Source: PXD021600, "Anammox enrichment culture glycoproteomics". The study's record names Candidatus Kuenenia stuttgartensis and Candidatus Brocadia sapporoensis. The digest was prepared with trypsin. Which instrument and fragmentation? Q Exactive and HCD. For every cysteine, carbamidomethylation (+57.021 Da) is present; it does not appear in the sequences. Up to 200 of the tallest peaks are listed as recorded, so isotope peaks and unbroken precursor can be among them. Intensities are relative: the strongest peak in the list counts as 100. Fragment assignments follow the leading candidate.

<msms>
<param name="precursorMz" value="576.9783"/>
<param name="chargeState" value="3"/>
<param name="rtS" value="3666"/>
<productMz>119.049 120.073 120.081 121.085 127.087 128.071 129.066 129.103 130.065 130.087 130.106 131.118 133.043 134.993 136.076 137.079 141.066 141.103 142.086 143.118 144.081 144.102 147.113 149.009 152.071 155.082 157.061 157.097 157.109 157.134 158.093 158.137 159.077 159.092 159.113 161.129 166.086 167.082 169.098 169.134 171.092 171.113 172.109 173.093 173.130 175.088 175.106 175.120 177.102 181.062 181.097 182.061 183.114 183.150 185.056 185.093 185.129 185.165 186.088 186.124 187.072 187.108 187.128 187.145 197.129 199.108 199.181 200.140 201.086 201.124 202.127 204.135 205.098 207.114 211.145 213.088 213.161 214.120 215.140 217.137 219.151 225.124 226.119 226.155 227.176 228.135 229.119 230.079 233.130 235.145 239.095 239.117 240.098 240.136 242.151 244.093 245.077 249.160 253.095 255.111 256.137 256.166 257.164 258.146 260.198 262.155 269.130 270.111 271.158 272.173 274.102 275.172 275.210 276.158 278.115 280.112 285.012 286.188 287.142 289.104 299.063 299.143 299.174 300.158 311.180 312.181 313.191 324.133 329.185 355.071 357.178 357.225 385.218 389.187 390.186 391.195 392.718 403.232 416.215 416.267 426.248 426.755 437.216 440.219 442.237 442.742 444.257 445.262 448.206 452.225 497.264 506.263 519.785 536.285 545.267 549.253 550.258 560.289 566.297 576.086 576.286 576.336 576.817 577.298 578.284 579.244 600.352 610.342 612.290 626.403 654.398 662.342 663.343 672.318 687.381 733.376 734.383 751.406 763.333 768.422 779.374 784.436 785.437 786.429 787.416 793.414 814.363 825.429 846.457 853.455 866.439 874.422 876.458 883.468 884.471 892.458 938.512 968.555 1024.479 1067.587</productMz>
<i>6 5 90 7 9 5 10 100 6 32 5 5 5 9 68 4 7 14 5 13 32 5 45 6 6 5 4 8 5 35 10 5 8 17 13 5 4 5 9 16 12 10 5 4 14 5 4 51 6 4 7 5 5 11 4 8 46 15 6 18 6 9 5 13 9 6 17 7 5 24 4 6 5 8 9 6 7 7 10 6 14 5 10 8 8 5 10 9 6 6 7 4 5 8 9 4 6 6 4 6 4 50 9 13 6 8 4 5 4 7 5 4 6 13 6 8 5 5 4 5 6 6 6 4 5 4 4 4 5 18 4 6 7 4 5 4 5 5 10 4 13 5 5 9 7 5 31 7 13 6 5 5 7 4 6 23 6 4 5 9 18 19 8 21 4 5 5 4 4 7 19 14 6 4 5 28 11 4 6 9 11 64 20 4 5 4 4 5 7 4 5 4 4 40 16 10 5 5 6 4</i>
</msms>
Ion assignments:
147.11,y1+ +K
276.16,y2+ +E
448.21,y4+ +GD
549.25,y5+ +T
662.34,y6+ +L
733.38,y7+ +A
846.46,y8+ +L
357.23,b3+ +RSI
444.26,b4+ +S
271.16,b5++ +P
654.40,b6+ +L
883.47,b8+ +ND
442.24,b8++
1067.59,b10+ +LA
129.10,y1-H2O+
130.09,y1-NH3+
258.15,y2-H2O+
426.25,b4-H2O+
214.12,b4-NH3++
262.16,b5-H2O++
751.41,b7-NH3+
866.44,b8-NH3+
626.40,a6+
300.16,internal-DLA
440.22,internal-PLND
130.11,y1-H2O+ isotope
442.74,b8++ isotope
445.26,b4+ isotope
550.26,y5+ isotope
663.34,y6+ isotope
734.38,y7+ isotope
884.47,b8+ isotope
Likeliest peptide: RSISPLNDLALTGDEK (confidence 99%)
PTMs: none
Molecular formula: C73H125N21O27
Error: +4.4 ppm
Bonds covered: 11 of 15
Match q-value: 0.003
Stretches of unproven order: R1-I3, N7-D8, G13-D14